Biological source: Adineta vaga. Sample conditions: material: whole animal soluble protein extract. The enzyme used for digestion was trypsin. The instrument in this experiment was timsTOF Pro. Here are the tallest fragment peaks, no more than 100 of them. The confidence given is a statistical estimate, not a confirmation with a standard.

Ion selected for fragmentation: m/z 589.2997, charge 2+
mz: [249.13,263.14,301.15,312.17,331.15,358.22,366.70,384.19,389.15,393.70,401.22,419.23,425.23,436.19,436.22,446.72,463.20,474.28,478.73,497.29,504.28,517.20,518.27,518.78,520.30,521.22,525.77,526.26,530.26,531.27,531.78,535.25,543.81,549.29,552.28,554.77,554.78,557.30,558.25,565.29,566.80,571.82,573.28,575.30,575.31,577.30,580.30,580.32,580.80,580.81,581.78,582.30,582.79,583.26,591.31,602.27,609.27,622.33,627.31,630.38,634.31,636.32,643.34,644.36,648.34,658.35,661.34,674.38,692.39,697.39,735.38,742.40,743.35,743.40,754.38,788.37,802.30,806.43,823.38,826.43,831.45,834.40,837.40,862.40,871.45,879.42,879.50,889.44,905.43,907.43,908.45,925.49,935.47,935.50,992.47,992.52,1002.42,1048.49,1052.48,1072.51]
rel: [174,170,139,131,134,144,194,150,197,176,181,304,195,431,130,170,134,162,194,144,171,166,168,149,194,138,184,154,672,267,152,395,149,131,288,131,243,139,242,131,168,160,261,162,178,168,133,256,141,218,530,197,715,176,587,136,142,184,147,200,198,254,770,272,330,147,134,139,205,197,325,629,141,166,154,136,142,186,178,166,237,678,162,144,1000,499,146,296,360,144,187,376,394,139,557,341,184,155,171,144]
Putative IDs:
* K(+57.02)SAGEIVEC(+57.02)K (very likely, 85%)
Modifications: carbamidomethylation on K1 and carbamidomethylation on C9 | Error: +3.4 ppm | Explained intensity: 28% | Cleavages seen: 8 of 9
Peak identities:
ion	m/z
b8	871.45
b6	643.34
y7	834.40
b5	530.26
b7	742.40
y9	992.47
y3	436.19
y4	535.25
y8	905.43
y5	648.34
int. VEC(+57.02)	389.15
b4	401.22
b4-NH3	384.19
p-H2O++ isotope	580.80
p-H2O++	580.30